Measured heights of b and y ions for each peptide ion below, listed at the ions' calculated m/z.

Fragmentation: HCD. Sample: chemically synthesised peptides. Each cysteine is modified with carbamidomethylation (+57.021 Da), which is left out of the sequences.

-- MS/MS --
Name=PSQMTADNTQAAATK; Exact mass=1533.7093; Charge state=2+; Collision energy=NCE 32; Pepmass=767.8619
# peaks
147.113|12.0% <y1>,
185.092|17.0% <b2>,
248.160|27.0% <y2>,
313.151|78.0% <b3>,
319.198|28.0% <y3>,
390.235|28.0% <y4>,
444.191|19.0% <b4>,
461.272|28.0% <y5>,
545.239|8.0% <b5>,
589.330|12.0% <y6>,
611.790|3.0% <y12++>,
616.276|8.0% <b6>,
675.820|2.0% <y13++>,
690.378|16.0% <y7>,
731.303|9.0% <b7>,
804.421|30.0% <y8>,
845.346|5.0% <b8>,
919.448|48.0% <y9>,
946.393|2.0% <b9>,
990.485|67.0% <y10>,
1091.533|100.0% <y11>,
1145.489|3.0% <b11>,
1216.526|2.0% <b12>,
1222.573|61.0% <y12>,
1350.632|8.0% <y13>,
1388.611|1.0% <b14>,
1437.664|21.0% <y14>

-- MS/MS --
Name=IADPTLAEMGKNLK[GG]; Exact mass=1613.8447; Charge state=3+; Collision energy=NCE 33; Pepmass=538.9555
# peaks
185.128|85.0% <b2>,
261.156|66.0% <y1>,
300.155|51.0% <b3>,
374.240|20.0% <y2>,
488.283|24.0% <y3>,
498.256|40.0% <b5>,
611.340|16.0% <b6>,
616.378|37.0% <y4>,
658.356|35.0% <y11++>,
673.399|69.0% <y5>,
804.440|69.0% <y6>,
933.482|53.0% <y7>,
1004.519|100.0% <y8>,
1117.603|28.0% <y9>

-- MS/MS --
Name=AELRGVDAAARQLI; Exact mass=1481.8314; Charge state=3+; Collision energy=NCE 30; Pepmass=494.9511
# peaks
132.102|32.0% <y1>,
201.087|23.0% <b2>,
235.640|1.0% <b4++>,
245.186|6.0% <y2>,
300.695|1.0% <y5++>,
313.685|2.0% <b6++>,
336.214|3.0% <y6++>,
371.198|16.0% <b7++>,
406.717|10.0% <b8++>,
442.235|2.0% <b9++>,
470.272|5.0% <b4>,
527.294|3.0% <b5>,
529.346|17.0% <y4>,
555.804|27.0% <b11++>,
585.341|8.0% <y11++>,
600.383|81.0% <y5>,
619.834|100.0% <b12++>,
626.362|15.0% <b6>,
641.883|71.0% <y12++>,
671.420|50.0% <y6>,
676.376|79.0% <b13++>,
706.404|17.0% <y13++>,
741.389|50.0% <b7>,
812.426|32.0% <b8>,
857.484|10.0% <y8>,
883.463|6.0% <b9>

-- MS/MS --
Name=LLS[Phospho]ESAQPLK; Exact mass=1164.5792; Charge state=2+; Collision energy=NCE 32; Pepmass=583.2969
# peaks
147.113|38.0% <y1>,
227.175|49.0% <b2>,
260.197|14.0% <y2>,
357.250|100.0% <y3>,
394.174|4.0% <b3>,
485.308|14.0% <y4>,
556.345|12.0% <y5>,
643.377|38.0% <y6>,
772.420|19.0% <y7>,
939.418|43.0% <y8>

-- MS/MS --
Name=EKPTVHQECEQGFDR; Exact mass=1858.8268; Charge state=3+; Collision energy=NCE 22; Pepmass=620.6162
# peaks
175.119|1.0% <y1>,
258.145|1.0% <b2>,
494.236|2.0% <y4>,
584.738|2.0% <y9++>,
622.294|2.0% <y5>,
653.267|4.0% <y10++>,
692.373|1.0% <b6>,
702.802|1.0% <y11++>,
753.326|2.0% <y12++>,
801.852|100.0% <y13++>,
843.365|1.0% <b14++>,
911.368|1.0% <y7>,
1040.410|1.0% <y8>

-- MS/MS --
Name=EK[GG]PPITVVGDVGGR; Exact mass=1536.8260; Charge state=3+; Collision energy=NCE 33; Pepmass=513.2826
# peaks
175.119|4.0% <y1>,
232.140|1.0% <y2>,
289.162|12.0% <y3>,
330.177|3.0% <y7++>,
372.188|6.0% <b2>,
388.230|41.0% <y4>,
390.716|2.0% <b6++>,
440.250|3.0% <b7++>,
469.241|3.0% <b3>,
503.257|17.0% <y5>,
560.279|100.0% <y6>,
566.293|2.0% <b4>,
583.830|2.0% <y12++>,
659.347|52.0% <y7>,
679.377|11.0% <b5>,
758.416|12.0% <y8>,
780.425|22.0% <b6>,
859.463|8.0% <y9>,
879.493|18.0% <b7>